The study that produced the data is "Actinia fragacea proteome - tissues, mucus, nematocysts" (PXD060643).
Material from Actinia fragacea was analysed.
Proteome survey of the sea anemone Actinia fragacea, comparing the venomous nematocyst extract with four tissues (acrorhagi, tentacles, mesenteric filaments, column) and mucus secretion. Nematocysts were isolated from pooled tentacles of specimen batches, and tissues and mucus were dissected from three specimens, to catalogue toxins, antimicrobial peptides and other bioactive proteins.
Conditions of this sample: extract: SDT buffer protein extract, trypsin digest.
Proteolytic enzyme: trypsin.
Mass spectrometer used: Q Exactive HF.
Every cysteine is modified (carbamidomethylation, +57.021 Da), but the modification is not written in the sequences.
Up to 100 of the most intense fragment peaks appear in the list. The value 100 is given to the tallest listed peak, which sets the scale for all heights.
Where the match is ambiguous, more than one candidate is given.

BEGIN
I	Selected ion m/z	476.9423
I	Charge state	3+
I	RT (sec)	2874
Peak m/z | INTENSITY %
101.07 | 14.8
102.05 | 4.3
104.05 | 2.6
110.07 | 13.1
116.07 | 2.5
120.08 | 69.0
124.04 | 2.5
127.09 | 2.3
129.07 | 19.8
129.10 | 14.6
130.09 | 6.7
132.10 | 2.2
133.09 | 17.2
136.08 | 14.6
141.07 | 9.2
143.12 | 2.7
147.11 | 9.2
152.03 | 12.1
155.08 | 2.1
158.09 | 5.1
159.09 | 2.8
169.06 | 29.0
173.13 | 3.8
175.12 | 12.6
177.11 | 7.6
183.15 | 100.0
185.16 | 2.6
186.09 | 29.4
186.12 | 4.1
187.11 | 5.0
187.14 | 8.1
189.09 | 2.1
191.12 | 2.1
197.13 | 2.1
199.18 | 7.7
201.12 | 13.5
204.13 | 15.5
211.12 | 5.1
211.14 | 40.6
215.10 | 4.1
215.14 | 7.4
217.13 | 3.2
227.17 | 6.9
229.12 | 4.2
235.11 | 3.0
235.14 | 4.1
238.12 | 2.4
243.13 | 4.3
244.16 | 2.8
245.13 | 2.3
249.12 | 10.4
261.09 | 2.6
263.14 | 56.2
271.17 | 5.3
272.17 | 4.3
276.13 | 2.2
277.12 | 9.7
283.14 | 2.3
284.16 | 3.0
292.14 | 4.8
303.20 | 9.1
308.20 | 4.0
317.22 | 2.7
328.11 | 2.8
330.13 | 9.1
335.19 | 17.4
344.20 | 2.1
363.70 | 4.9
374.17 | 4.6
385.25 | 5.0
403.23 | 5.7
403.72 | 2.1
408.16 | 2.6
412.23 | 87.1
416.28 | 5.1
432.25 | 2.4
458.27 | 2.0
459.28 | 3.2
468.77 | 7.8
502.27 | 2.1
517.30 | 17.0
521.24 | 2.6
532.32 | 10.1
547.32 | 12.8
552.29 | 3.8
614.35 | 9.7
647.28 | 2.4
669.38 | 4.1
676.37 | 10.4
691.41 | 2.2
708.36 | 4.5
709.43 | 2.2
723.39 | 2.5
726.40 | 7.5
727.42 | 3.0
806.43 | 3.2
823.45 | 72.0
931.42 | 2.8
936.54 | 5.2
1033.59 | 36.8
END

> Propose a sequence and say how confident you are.
GQPIPLPGHFLPR
Certainty: near certain, 99%

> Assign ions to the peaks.
175.12 [y1]; 272.17 [y2]; 385.25 [y3]; 532.32 [y4]; 669.38 [y5]; 335.19 [y5++]; 726.40 [y6]; 363.70 [y6++]; 823.45 [y7]; 412.23 [y7++]; 936.54 [y8]; 468.77 [y8++]; 1033.59 [y9]; 517.30 [y9++]; 186.09 [b2]; 283.14 [b3]; 806.43 [y7-NH3]; 403.72 [y7-NH3++]; 169.06 [b2-NH3]; 158.09 [a2]; 127.09 [internal PG-CO]; 155.08 [internal PG]; 183.15 [internal PI-CO]; 211.14 [internal PI]; 292.14 [internal PGH]; 308.20 [internal PIP]; 502.27 [internal PLPGH]; 552.29 [internal PGHFL]; 101.07 [imm. Q]; 110.07 [imm. H]; 120.08 [imm. F]

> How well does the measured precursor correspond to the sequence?
theoretical_mz=476.9419; error=+0.9 ppm.

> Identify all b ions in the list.
b2 and b3.